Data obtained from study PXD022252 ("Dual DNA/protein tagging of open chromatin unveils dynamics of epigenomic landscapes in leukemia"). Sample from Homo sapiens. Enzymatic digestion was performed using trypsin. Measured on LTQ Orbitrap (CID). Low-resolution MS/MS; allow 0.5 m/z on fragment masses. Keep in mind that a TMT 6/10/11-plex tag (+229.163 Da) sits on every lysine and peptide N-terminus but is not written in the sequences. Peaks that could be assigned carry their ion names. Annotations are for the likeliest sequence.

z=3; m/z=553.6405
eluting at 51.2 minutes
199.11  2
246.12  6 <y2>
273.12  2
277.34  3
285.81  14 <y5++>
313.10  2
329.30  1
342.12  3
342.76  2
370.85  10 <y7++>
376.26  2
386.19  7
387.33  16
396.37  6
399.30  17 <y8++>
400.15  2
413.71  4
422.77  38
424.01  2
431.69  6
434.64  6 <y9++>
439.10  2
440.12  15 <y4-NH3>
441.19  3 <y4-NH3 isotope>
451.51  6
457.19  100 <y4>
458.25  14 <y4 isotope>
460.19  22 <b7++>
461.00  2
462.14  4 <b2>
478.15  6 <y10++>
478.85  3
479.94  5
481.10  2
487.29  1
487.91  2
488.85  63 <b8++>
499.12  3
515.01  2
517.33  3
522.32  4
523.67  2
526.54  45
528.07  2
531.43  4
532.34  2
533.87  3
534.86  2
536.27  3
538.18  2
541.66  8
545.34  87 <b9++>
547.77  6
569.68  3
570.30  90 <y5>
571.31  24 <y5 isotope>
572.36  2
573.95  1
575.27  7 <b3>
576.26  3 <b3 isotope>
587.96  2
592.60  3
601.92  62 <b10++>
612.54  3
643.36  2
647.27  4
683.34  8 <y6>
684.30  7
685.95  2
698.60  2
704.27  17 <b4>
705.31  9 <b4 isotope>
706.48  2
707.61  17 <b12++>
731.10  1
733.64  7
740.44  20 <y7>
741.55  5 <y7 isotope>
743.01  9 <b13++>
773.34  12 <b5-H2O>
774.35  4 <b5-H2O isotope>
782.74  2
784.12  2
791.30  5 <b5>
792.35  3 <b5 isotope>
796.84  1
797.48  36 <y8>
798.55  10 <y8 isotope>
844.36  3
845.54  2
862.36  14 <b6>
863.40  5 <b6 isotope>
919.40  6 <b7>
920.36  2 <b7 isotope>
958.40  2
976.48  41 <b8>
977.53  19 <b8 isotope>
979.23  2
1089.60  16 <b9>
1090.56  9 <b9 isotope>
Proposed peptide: TMLESAGGLIQT(-18.01)AR (90%)
Modified residues: dehydration on T12
Calculated mass: 1657.9024 Da
Precursor error: -1.7 ppm
Backbone bonds with an ion: 11 of 13